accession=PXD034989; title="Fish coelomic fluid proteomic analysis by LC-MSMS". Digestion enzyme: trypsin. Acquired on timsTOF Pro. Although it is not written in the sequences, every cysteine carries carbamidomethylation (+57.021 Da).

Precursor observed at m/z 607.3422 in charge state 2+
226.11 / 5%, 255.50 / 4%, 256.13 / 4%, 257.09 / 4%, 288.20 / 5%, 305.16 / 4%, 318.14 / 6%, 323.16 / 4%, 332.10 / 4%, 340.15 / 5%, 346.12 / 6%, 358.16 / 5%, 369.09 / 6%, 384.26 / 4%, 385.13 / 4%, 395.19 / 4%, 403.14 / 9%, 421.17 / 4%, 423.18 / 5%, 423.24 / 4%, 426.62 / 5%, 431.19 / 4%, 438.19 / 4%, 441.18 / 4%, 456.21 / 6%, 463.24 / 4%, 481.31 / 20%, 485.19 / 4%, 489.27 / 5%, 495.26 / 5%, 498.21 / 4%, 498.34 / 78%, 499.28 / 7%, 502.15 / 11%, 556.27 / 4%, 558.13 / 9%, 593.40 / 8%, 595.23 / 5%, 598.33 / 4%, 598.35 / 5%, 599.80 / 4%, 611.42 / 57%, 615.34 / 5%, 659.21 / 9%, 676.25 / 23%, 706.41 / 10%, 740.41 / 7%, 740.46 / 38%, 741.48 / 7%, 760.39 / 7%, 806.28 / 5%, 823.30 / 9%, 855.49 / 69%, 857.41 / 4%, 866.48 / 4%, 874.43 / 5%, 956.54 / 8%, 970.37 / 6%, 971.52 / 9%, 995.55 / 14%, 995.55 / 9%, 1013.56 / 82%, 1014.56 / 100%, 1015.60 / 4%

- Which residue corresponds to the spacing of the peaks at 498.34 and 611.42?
  The spacing of 113.08 matches leucine or isoleucine (L/I), whose residue mass is 113.08.

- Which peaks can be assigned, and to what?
  288.20 y2 +LR; 498.34 y4 +PL; 611.42 y5 +L; 740.46 y6 +E; 855.49 y7 +D; 956.54 y8 +T; 1013.56 y9 +G; 384.26 y3-NH3; 481.31 y4-NH3; 995.55 y9-H2O; 456.21 b5-H2O; 340.15 internal-DEL-H2O; 346.12 internal-TDE; 358.16 internal-DEL; 403.14 internal-GTDE; 1014.56 y9 13C

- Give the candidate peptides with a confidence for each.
  SLGTDELPLLR 0.99

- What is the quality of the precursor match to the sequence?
  The deviation from the calculated m/z of 607.3430 is -1.3 ppm.

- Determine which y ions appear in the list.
  y2, y4, y5, y6, y7, y8 and y9.